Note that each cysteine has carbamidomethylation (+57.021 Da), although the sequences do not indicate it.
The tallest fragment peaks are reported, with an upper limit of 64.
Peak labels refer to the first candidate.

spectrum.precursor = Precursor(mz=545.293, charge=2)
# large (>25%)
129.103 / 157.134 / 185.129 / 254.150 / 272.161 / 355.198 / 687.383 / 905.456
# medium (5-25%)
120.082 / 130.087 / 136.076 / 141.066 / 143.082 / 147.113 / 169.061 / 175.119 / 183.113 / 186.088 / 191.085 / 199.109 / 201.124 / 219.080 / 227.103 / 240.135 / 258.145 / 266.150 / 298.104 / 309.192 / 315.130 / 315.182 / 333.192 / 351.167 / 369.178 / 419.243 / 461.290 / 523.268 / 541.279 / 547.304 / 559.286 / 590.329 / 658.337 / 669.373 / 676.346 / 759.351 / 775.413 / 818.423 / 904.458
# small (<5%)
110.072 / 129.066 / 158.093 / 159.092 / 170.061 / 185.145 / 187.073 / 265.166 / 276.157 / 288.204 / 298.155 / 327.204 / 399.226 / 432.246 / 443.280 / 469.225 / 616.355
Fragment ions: 129.103 y1-H2O, 130.087 y1-NH3, 147.113 y1, 157.134 a2, 159.092 Imm-W, 183.113 int(LS-H2O), 185.129 b2, 191.085 int(SM-CO), 199.109 int(PE-CO), 201.124 int(LS), 219.080 int(SM), 227.103 int(PE), 240.135 int(EK-H2O), 254.150 b3-H2O, 258.145 int(EK), 272.161 b3, 315.182 y2-H2O, 333.192 y2, 355.198 int(PEK), 443.280 y3-H2O, 461.290 y3, 541.279 int(PEKW), 590.329 y4, 669.373 y5-H2O, 687.383 y5, 818.423 y6, 905.456 y7
Possible identities:
- ALSMPEKWK (99%)
Theoretical neutral mass: 1088.5689 Da | Cleavages seen: 7 of 8 | Source protein: F-box only protein 7 (FBXO7, Q9Y3I1) | Position in protein: 221-229 | Protein's organism: Homo sapiens

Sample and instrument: The sample material stems from Homo sapiens. The proteins underwent trypsin digestion. Ions fragmented via HCD.